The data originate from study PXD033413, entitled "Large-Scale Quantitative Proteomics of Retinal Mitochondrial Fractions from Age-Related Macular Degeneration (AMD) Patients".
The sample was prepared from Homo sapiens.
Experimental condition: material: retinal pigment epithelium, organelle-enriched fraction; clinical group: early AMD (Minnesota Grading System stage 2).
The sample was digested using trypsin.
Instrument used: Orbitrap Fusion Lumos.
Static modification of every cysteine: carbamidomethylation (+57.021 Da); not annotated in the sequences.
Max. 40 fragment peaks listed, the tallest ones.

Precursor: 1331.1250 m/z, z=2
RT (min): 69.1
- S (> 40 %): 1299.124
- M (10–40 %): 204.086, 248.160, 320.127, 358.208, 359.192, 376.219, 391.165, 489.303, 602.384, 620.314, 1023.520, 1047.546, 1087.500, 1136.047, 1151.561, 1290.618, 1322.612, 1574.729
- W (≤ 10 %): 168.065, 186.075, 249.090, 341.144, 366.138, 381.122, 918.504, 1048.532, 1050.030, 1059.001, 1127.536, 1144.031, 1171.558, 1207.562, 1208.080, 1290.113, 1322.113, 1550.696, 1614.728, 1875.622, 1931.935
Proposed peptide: TM[+15.9949]AAPQDSLRPGEEDEGMQLLQTK
Confidence in the match: 90%
Lower-ranked matches: none
PTMs: oxidation on M2
Chemical formula: C109H181N31O42S2
Monoisotopic mass: 2660.2422 Da
Precursor mass error: -2.5 ppm
Matched intensity: 67%
Cleavages seen: 10 of 23
Source protein: Receptor for retinol uptake STRA6 (STRA6, Q9BX79)
Protein positions: 598-621
Organism: Homo sapiens
Residues the ladder does not order: T1-M2, P5-R10, P11-D15, G17-Q19, T23-K24
Assigned peaks:
248.160,y2
376.219,y3
489.303,y4
602.384,y5
918.504,y8
1047.546,y9
1574.729,y14
1136.047,y20^2
1171.558,y21^2
249.090,b2
320.127,b3
391.165,b4
1207.562,b22^2
358.208,y3-18
359.192,y3-17
1127.536,y20-17^2
1023.520,b10-64
1550.696,b15-64
1299.124,precursor-64^2
1322.113,precursor-18^2
1322.612,precursor-17^2
341.144,int PQD